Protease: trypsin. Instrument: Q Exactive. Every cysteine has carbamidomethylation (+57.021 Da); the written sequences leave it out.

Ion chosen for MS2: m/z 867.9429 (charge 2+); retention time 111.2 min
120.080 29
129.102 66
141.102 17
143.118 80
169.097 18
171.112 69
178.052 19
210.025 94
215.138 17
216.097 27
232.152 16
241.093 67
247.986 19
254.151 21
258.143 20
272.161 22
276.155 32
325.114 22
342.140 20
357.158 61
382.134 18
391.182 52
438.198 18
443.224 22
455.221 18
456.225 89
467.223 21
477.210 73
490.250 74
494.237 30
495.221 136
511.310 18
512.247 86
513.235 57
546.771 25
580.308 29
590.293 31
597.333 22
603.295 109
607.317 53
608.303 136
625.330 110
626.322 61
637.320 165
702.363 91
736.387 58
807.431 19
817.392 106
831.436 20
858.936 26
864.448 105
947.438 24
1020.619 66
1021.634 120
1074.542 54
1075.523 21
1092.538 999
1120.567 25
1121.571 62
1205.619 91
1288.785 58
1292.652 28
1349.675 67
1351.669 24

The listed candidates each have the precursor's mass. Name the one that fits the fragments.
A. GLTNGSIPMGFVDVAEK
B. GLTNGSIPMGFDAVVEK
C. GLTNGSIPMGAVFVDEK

Answer: C
Matched b and y ions stand at 12 for A, 12 for B and 15 for C.

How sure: 99%
Marked peaks: 1092.538 = y10, 637.320 = y5, 625.330 = b7-H2O, 603.295 = internal PMGAVF, 864.448 = y8, 1205.619 = y11, 456.225 = internal PMGAV, 512.247 = b6-H2O, 143.118 = a2, 490.250 = y4, 171.112 = b2, 1349.675 = y13, 129.102 = y1-H2O, 357.158 = internal PMGA, 736.387 = y6, 513.235 = b6-NH3, 391.182 = y3, 276.155 = y2, 120.080 = imm F, 1292.652 = y12, 216.097 = internal TN, 858.936 = precursor-H2O(2+), 546.771 = y10(2+), 272.161 = b3, 443.224 = b5, 254.151 = b3-H2O, 258.143 = y2-H2O, 807.431 = y7, 215.138 = internal LT